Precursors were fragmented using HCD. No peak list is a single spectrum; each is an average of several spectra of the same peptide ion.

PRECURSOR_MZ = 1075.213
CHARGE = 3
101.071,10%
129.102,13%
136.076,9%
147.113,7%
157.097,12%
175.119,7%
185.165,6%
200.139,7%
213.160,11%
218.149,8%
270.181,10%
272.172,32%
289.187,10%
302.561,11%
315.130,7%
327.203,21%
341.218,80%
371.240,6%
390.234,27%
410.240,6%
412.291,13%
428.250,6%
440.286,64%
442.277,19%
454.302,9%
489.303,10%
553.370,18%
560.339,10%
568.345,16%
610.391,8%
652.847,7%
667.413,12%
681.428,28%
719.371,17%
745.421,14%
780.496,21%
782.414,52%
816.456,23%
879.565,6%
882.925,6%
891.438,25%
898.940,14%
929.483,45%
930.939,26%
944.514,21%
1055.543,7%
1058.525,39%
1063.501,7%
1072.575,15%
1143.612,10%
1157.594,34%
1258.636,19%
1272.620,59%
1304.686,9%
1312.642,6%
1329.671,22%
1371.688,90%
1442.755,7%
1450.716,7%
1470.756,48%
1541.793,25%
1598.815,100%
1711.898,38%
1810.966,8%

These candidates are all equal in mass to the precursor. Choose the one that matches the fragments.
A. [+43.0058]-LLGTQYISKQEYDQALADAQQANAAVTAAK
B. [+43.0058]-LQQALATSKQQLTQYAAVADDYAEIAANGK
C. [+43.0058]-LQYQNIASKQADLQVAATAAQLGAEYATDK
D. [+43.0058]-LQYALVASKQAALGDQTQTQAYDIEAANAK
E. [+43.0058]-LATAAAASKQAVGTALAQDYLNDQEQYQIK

Candidate A, [+43.0058]-LLGTQYISKQEYDQALADAQQANAAVTAAK. Matched b and y ions stand at 22 for A, 3 for B, 2 for C, 3 for D and 2 for E.

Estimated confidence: 0.99
What each peak is: immonium Q at 101.071 | a(1) at 129.102 | immonium Y at 136.076 | y(1) at 147.113 | b(1) at 157.097 | y(2)-H2O at 200.139 | y(2) at 218.149 | b(2) at 270.181 | y(3) at 289.187 | internal DQA at 315.130 | b(3) at 327.203 | y(4) at 390.234 | b(4)-H2O at 410.240 | b(4) at 428.250 | y(5) at 489.303 | y(6) at 560.339 | b(11)²⁺ at 652.847 | b(6) at 719.371 | y(8) at 745.421 | y(9) at 816.456 | b(15)-NH3²⁺ at 882.925 | b(15)²⁺ at 891.438 | y(10) at 944.514 | y(11)-NH3 at 1055.543 | y(11) at 1072.575 | y(12) at 1143.612 | y(13) at 1258.636 | b(11) at 1304.686 | y(14)-NH3 at 1312.642 | y(14) at 1329.671 | y(15) at 1442.755 | b(12)-NH3 at 1450.716